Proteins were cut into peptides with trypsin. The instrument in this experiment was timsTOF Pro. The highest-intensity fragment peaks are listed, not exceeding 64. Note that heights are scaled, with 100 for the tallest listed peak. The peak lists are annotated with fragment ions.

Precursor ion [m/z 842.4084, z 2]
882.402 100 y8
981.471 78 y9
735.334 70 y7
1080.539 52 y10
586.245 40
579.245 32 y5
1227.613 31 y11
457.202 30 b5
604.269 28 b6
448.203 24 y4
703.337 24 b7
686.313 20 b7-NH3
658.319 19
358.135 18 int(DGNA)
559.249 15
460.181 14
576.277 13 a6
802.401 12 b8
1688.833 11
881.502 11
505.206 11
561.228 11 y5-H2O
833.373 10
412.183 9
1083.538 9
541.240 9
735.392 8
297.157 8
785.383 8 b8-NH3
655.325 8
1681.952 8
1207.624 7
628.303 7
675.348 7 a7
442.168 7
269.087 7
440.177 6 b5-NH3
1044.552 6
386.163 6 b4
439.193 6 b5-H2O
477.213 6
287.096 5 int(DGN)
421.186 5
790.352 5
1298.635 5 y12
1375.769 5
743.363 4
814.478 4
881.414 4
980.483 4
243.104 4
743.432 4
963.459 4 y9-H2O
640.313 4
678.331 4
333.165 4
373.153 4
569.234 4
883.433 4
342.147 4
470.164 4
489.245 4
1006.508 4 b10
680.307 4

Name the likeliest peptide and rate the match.
VDGNAFVVFGVMDGEK (99%)

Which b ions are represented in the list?
b4, b5, b6, b7, b8 and b10.

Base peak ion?
You are looking at y8 at m/z 882.402, which corresponds to the last 8 residues (FGVMDGEK), charge 1+.

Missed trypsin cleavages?
No site was missed.